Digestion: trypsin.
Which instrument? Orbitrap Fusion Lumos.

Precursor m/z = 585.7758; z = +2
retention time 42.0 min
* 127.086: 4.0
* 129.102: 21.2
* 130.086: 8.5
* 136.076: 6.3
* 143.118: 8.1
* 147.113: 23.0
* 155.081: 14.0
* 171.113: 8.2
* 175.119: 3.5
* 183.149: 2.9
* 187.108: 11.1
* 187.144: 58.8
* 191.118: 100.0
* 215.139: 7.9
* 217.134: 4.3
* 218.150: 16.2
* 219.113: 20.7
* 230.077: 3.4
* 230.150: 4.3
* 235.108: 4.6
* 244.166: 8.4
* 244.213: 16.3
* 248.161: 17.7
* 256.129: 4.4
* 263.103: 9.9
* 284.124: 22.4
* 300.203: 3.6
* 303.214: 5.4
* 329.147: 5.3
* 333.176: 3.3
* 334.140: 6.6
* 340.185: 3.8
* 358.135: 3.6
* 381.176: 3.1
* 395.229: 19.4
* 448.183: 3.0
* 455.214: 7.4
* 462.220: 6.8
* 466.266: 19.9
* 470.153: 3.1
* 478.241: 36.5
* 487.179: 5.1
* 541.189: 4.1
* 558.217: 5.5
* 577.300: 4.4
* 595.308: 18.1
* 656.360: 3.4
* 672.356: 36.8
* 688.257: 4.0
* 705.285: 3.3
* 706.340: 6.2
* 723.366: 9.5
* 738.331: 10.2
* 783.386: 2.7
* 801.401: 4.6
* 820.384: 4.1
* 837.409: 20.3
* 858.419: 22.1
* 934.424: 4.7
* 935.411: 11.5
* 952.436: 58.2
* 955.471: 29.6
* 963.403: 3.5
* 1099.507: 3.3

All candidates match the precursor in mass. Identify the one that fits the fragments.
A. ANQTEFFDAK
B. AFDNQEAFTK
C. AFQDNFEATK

Option: B; peptide: AFDNQEAFTK. b and y ions with a match: 4 for A, 13 for B and 6 for C.

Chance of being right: 99%
Peak identities: {"y1-H2O": 129.102, "y1-NH3": 130.086, "y1": 147.113, "a2": 191.118, "b2": 219.113, "int(DN)": 230.077, "y2-H2O": 230.150, "int(FD-CO)": 235.108, "y2": 248.161, "int(FD)": 263.103, "int(QEA)": 329.147, "b3": 334.140, "int(DNQ)": 358.135, "y3": 395.229, "b4": 448.183, "y4": 466.266, "int(DNQE)": 487.179, "y5-H2O": 577.300, "y5": 595.308, "b6-NH3": 688.257, "b6": 705.285, "y6-NH3": 706.340, "y6": 723.366, "y7-NH3": 820.384, "y7": 837.409, "y8-H2O": 934.424, "y8-NH3": 935.411, "y8": 952.436, "y9": 1099.507}
Likely co-fragmented peptide: TIPGEPIEDAK (2+, m/z 585.31): b2 215.139, y2 218.150, y3 333.176, y4 462.220, y6 672.356, y7 801.401, y8 858.419, y9 955.471